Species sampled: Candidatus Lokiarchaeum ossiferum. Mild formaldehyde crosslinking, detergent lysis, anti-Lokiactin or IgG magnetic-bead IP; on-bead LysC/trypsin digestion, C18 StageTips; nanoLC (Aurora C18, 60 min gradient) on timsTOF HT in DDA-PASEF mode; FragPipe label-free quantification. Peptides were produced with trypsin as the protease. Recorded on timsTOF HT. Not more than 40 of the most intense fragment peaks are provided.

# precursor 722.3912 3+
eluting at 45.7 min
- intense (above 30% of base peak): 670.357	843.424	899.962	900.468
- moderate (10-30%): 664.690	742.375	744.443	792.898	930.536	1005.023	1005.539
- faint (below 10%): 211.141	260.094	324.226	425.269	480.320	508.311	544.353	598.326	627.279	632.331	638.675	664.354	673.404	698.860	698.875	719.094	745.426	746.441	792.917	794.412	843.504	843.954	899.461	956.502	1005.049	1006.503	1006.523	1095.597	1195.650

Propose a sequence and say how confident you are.
#1 GVPLLTTSSDTYSVAEQIRK: 0.99

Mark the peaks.
670.357 y18(3+)
900.468 y16(2+) iso1
843.424 y15(2+)
899.962 y16(2+)
792.898 y14(2+)
742.375 y13(2+)
1005.023 y18(2+)
744.443 y6
930.536 y8
956.502 y17(2+)
698.860 y12(2+)
544.353 y4
324.226 PLL internal
480.320 b5
843.504 y7
673.404 y5